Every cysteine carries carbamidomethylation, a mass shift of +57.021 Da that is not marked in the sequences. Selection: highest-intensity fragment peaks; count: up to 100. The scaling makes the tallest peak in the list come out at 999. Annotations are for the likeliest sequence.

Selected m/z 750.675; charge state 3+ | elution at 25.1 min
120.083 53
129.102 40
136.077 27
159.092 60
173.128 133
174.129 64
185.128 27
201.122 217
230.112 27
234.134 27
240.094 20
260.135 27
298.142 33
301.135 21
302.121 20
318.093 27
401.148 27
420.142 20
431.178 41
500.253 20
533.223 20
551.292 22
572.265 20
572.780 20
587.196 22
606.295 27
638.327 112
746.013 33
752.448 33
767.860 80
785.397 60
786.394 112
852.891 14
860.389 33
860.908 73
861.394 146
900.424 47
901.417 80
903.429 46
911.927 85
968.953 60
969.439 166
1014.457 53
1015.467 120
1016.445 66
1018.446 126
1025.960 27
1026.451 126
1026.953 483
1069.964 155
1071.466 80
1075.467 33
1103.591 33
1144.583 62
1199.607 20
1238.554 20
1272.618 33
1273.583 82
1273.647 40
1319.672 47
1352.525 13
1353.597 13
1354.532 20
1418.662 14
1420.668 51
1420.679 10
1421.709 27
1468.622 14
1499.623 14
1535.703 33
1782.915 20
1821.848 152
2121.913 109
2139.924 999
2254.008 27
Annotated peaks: 120.083 Imm-F, 136.077 Imm-Y, 159.092 Imm-W, 173.128 a2, 201.122 b2, 298.142 b3-H2O, 318.093 internal SDD, 431.178 b4, 551.292 y4, 638.327 y5, 785.397 y6, 900.424 y7, 901.417 y14-H2O++, 1014.457 y8, 1016.445 y16-H2O++, 1025.960 b17-H2O++, 1026.451 b17-NH3++, 1418.662 y11
Candidate: ISDDTWNFEKNDFSNRVY, 0.90
Chemical formula: C100H140N26O34; Monoisotopic mass: 2249.0025 Da; Explained intensity: 22%; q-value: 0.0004; Measured neutral mass: 2249.003 Da; Residues the ladder does not order: I1-S2, T5-N7, F8-K10, N15-Y18

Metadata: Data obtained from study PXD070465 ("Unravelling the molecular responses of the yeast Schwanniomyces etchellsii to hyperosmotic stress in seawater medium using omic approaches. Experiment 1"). Conditions of this sample: organism: Schwanniomyces etchellsii; strain: CECT 11406; material: yeast cells. The digesting enzyme was trypsin. Measured on TripleTOF 6600+.